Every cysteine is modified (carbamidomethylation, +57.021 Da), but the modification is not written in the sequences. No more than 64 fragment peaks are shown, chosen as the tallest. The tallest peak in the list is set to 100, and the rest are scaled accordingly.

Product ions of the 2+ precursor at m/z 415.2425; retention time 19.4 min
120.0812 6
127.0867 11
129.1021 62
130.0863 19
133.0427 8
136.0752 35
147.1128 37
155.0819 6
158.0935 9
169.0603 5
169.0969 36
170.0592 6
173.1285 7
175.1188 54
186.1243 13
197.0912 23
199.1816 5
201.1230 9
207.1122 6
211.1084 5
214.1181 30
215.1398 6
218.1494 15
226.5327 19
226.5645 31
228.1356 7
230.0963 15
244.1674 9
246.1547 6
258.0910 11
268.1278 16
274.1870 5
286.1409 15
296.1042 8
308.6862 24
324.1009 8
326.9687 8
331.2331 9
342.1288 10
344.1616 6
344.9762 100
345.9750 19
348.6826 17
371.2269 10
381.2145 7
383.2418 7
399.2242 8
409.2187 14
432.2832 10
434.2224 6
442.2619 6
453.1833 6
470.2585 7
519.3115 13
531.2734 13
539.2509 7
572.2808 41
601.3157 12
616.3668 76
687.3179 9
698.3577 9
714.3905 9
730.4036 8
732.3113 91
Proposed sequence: VNPSTIAK
P(correct): 99%
Modified residues: none; Bond coverage: 7 of 7; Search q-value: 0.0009; From protein: FAD:protein FMN transferase (CBS1_02980, A0ABX5QUM0); Protein positions: 53-60; Taxon: Fervidobacterium changbaicum
Ions assigned:
- 147.1128: y1
- 218.1494: y2
- 331.2331: y3
- 432.2832: y4
- 519.3115: y5
- 616.3668: y6
- 308.6862: y6++
- 730.4036: y7
- 214.1181: b2
- 129.1021: y1-H2O
- 130.0863: y1-NH3
- 201.1230: y2-NH3
- 197.0912: b2-NH3
- 186.1243: a2
- 268.1278: int. PST-H2O
- 286.1409: int. PST
- 399.2242: int. PSTI
- 470.2585: int. PSTIA

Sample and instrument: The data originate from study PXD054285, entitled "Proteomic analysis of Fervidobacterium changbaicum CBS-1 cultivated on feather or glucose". The sample material stems from Fervidobacterium changbaicum. Sample conditions: strain: CBS-1; genome: CP026721. The peptides come from proteins digested with trypsin. The data come from Orbitrap Exploris 480.